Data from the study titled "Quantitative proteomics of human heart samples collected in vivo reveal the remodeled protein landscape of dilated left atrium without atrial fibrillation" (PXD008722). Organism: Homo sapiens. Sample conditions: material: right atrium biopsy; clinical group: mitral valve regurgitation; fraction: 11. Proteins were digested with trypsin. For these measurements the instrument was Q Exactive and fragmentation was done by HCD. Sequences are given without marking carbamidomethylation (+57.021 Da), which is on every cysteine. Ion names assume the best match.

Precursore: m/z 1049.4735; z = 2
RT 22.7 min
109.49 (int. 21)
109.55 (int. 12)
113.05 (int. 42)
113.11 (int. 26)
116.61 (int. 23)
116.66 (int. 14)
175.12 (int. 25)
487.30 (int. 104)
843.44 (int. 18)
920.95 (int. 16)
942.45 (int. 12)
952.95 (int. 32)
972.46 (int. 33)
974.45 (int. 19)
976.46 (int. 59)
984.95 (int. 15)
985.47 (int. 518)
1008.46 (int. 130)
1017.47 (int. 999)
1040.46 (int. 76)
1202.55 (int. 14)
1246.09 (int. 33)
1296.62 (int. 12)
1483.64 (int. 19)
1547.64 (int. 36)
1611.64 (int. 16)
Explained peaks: 175.12 (y1) | 487.30 (y4) | 984.95 (y16²⁺) | 1202.55 (b10) | 1611.64 (b13) | 952.95 (y16-CH4SO²⁺) | 1547.64 (b13-CH4SO) | 1017.47 (precursor-CH4SO²⁺) | 1040.46 (precursor-H2O²⁺)
Leading candidate: EREMVATQQEM(ox)M(ox)DAQLR (medium, 80%) / EREM(ox)VATQQEM(ox)MDAQLR (very low, 5%) / EREM(ox)VATQQEMM(ox)DAQLR (very low, 5%)
Too few site-determining ions to place the modification firmly.
Source protein: NADH dehydrogenase [ubiquinone] 1 beta subcomplex subunit 7 (NDUFB7, P17568); Position in protein: 36-52